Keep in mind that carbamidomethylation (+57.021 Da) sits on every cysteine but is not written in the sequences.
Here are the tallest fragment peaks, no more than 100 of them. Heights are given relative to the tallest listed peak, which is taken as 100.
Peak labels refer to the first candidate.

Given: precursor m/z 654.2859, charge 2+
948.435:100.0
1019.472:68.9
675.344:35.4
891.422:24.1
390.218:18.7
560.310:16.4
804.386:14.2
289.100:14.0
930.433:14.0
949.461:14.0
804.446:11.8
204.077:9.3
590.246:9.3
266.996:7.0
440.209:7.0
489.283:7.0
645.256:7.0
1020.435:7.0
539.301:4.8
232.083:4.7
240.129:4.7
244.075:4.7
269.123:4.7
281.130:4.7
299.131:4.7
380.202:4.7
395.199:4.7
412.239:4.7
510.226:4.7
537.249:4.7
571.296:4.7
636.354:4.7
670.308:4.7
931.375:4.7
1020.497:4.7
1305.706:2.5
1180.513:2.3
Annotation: y4 at 489.283, y5 +A at 560.310, y6 +D at 675.344, y7 +E at 804.386, y8 +S at 891.422, y9 +G at 948.435, y10 +A at 1019.472, y11++ +C at 590.246, b3 +GAC at 289.100, y9-H2O at 930.433
Candidate: GACAGSEDAVQSR
How sure: very high
Could also be: nothing close
Mods: only the fixed ones
Mass error: +0.1 ppm
Share of listed intensity explained: 65%
Bonds covered: 8 of 12
Measured neutral mass: 1306.557 Da

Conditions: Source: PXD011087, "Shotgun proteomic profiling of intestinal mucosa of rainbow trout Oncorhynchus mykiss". Biological source: Oncorhynchus mykiss. Experimental condition: material: posterior intestinal mucosa; treatment: Yersinia ruckeri biotype 1 (CSF007-82) bath exposure; time: 3 days post exposure; extract: FASP tryptic digest. The proteins underwent trypsin digestion. The peptides were measured on TripleTOF 5600.